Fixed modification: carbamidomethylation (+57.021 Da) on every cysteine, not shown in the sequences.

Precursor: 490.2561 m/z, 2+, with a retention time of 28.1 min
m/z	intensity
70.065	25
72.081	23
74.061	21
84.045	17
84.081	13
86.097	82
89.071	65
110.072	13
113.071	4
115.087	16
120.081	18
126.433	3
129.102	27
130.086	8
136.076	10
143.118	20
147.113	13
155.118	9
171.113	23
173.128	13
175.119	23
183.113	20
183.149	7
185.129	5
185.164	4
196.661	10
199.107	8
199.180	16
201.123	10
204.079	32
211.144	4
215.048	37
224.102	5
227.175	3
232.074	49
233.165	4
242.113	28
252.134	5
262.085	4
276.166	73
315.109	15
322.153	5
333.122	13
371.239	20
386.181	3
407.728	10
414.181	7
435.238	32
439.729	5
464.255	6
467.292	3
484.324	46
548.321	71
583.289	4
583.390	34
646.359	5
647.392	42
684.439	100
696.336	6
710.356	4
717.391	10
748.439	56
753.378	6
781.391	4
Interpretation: ACTVLLM(+15.99)R, secure
Modifications: oxidation on M7; Molecular formula: C40H74N12O12S2; Precursor error: -1.4 ppm; Bond coverage: 6 of 7; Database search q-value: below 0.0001; Protein match: Peptide N-acetyl-beta-D-glucosaminyl asparaginase amidase A N-terminal domain-containing protein (SMACR_08359, A0A8S8ZKQ0); Position in protein: 193-200; Organism: Sordaria macrospora; Measured neutral mass: 978.498 Da
Ion assignments:
72.08: imm. V
74.06: imm. T
86.10: imm. L/I
175.12: y1
204.08: a2
232.07: b2
315.11: b3-H2O
322.15: y2
333.12: b3
371.24: y3-CH4SO
414.18: b4-H2O
435.24: y3
484.32: y4-CH4SO
548.32: y4
583.39: y5-CH4SO
647.39: y5
684.44: y6-CH4SO
748.44: y6

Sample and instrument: This one is from Sordaria macrospora. The sample: strain: R19027 (wild type); genotype: wild type; genome: PRJNA391581; material: mycelium; time: 7 days; medium: BMM liquid medium; method: trypsin digestion, pH 8. Protein digestion was performed with trypsin.